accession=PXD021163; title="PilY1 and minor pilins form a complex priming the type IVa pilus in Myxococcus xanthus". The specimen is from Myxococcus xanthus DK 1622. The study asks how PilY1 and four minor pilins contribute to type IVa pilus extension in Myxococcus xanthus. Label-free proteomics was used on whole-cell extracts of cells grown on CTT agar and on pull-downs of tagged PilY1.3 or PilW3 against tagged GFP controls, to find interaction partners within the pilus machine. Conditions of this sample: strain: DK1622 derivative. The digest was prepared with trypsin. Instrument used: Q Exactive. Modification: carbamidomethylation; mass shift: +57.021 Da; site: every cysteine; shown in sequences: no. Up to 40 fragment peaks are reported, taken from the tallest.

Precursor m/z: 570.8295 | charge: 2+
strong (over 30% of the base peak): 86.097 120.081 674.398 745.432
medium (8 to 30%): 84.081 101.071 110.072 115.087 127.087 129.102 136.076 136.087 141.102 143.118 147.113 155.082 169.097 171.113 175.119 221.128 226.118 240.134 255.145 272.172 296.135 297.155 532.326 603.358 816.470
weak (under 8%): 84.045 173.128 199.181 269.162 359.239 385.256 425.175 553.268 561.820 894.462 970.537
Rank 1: GLGPAAAAFLPR (almost certain, 99%)
Chemical formula: C53H85N15O13; Calculated mass: 1139.6451 Da; Mass error: -0.6 ppm; Bonds covered: 9 of 11
Fragment matches:
86.097 → Imm-L/I
120.081 → Imm-F
127.087 → int. GP-CO
141.102 → int. PA-CO
143.118 → a2
155.082 → int. GP
169.097 → int. PA
171.113 → b2
175.119 → y1
226.118 → int. GPA
240.134 → int. PAA
255.145 → y2-NH3
272.172 → y2
297.155 → int. GPAA
385.256 → y3
532.326 → y4
561.820 → prec-H2O++
603.358 → y5
674.398 → y6
745.432 → y7
816.470 → y8
970.537 → y10